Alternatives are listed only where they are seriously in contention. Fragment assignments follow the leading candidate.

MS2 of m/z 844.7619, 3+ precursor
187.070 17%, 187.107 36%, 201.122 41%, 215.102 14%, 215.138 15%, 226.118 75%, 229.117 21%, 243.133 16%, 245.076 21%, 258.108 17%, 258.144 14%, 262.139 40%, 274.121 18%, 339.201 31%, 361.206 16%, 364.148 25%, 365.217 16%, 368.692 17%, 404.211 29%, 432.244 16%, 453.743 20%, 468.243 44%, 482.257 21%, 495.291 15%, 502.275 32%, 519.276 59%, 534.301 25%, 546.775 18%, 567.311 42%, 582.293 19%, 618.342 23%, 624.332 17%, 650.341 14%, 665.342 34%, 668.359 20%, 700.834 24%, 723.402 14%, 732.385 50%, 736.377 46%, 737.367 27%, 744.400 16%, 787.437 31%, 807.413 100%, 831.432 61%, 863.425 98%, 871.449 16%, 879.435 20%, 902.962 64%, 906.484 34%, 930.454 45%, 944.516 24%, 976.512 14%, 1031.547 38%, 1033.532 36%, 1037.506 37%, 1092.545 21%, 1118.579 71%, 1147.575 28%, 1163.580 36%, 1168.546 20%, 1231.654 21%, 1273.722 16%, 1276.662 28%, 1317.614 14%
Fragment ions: y2 262.139; y3 361.206; y4 432.244; y5 519.276; y6 618.342; y7 732.385; y8 863.425; y9 976.512; y10 1033.532; y11 1147.575; b5 495.291; b6 624.332; b7 723.402; VSA internal 258.144; PQI internal 339.201; TFD internal 364.148; PQIE internal 468.243; PQIEV internal 567.311; PQIEVT internal 668.359
Best match: GVPQIEVTFDIDANGIMNVSAVDK 99%
Formula: C110H178N28O38S
Calculated monoisotopic mass: 2531.2578 Da
Precursor mass error: +2.4 ppm
Cleavages seen: 13 of 23
Neutral mass: 2531.264 Da
Order not fixed by the main ion series: G1-I5, T8-A13, D23-K24

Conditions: This one is from Sparus aurata. Experimental condition: material: skin mucus; treatment: hypoxia. Digestion enzyme: trypsin. The mass spectrometer used for acquisition was Q Exactive.